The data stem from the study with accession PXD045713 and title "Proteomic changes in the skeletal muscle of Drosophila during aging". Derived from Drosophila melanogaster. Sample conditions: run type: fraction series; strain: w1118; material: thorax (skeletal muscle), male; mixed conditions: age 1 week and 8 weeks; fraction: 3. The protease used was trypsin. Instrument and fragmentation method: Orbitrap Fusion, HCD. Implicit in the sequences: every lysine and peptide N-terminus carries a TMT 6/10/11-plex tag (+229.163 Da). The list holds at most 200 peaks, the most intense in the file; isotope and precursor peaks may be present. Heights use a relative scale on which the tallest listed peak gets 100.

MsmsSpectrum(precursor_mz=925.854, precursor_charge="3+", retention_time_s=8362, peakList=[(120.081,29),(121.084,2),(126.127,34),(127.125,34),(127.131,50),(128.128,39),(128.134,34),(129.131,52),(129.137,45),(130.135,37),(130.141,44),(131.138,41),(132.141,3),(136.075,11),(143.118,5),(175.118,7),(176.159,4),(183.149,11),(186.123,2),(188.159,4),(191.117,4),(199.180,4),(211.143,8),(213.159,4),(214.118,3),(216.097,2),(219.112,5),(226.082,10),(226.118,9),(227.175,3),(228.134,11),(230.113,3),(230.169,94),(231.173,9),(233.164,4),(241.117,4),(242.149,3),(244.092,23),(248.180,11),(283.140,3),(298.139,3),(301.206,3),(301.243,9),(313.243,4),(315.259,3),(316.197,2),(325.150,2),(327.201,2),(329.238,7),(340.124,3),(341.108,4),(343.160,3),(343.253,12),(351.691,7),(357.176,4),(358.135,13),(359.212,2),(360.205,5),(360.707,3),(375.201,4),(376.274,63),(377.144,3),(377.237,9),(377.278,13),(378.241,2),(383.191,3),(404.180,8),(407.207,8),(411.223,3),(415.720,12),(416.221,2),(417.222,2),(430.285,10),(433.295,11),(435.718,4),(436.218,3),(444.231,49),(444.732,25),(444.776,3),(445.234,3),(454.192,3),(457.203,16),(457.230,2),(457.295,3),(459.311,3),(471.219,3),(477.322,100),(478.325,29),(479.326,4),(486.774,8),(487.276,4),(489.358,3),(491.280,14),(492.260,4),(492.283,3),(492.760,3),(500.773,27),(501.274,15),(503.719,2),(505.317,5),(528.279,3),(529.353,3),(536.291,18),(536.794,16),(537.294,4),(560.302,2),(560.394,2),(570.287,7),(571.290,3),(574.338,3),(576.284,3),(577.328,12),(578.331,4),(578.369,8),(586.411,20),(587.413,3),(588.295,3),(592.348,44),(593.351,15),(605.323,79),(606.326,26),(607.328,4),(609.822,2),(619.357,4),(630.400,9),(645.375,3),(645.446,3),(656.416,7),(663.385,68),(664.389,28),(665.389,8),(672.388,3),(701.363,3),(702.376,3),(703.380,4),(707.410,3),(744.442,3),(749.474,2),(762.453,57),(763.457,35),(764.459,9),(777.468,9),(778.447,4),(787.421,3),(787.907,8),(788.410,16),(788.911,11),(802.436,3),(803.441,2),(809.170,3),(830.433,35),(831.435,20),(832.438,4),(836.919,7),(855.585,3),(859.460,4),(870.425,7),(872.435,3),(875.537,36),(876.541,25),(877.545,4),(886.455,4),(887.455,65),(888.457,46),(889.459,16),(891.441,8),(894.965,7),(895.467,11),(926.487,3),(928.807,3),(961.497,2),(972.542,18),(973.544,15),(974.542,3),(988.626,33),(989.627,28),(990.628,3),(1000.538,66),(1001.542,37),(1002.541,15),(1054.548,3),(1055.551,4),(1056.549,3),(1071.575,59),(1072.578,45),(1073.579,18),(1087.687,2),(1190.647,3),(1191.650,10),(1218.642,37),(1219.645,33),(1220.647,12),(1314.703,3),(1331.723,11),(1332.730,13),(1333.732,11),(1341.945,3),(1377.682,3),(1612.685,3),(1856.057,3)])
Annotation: 120.08 -> immonium F, 121.08 -> immonium F+i, 126.13 -> reporter, 127.13 -> reporter, 127.13 -> reporter, 128.13 -> reporter, 128.13 -> reporter, 129.13 -> reporter, 129.14 -> reporter, 130.14 -> reporter, 130.14 -> reporter, 131.14 -> reporter, 132.14 -> reporter+i, 186.12 -> int(NV-CO), 191.12 -> int(AF-CO), 199.18 -> int(LI-CO), 213.16 -> int(VL), 214.12 -> int(NV), 216.10 -> int(NE-CO), 219.11 -> int(AF), 226.08 -> int(NE-H2O), 226.12 -> int(PQ), 227.18 -> int(LI), 228.13 -> int(LN), 230.17 -> tag ion, 231.17 -> tag ion+i, 242.15 -> int(GIA), 244.09 -> int(NE), 283.14 -> int(PQG), 325.15 -> int(ENV-H2O), 327.20 -> int(NVL), 340.12 -> int(NEN-H2O), 343.16 -> int(ENV), 357.18 -> int(LNE), 358.14 -> int(NEN), 375.20 -> int(FLN), 376.27 -> y1, 377.24 -> b1, 377.28 -> y1+i, 378.24 -> b1+i, 457.20 -> int(NENV), 459.31 -> y2-H2O, 471.22 -> int(LNEN), 477.32 -> y2, 478.33 -> y2+i, 479.33 -> y2+2i, 491.28 -> b2, 492.28 -> b2+i, 574.34 -> y3-H2O, 577.33 -> a3, 578.33 -> a3+i, 588.30 -> b3-NH3, 592.35 -> y3, 593.35 -> y3+i, 605.32 -> b3, 606.33 -> b3+i, 607.33 -> b3+2i, 645.38 -> y4-H2O, 663.39 -> y4, 664.39 -> y4+i, 665.39 -> y4+2i, 702.38 -> b4, 744.44 -> y5-H2O, 762.45 -> y5, 763.46 -> y5+i, 764.46 -> y5+2i, 802.44 -> a5, 803.44 -> a5+i, 830.43 -> b5, 831.44 -> b5+i, 832.44 -> b5+2i, 859.46 -> a6, 870.43 -> b6-NH3, 875.54 -> y6, 876.54 -> y6+i, 877.55 -> y6+2i, 887.46 -> b6, 888.46 -> b6+i, 889.46 -> b6+2i, 972.54 -> a7, 973.54 -> a7+i, 974.54 -> a7+2i, 988.63 -> y7, 989.63 -> y7+i, 990.63 -> y7+2i, 1000.54 -> b7, 1001.54 -> b7+i, 1002.54 -> b7+2i, 1054.55 -> b8-NH3, 1071.58 -> b8, 1072.58 -> b8+i, 1073.58 -> b8+2i, 1087.69 -> y8, 1190.65 -> a9, 1191.65 -> y20-NH3^2, 1218.64 -> b9, 1219.65 -> b9+i, 1220.65 -> b9+2i, 1314.70 -> b10-NH3, 1331.72 -> b10, 1332.73 -> b10+i, 1333.73 -> b10+2i
Peptide: FNNPQGIAFLNENVLIVADTK (very strong, 99%)
Formula: C121[13C]8H205N29[15N]2O36
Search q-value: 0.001
From protein: RE33981p (anon-EST:Posey268, Q9W5T4)
Position in protein: 279-299
Organism: Drosophila melanogaster
Order taken from the database: N11-N13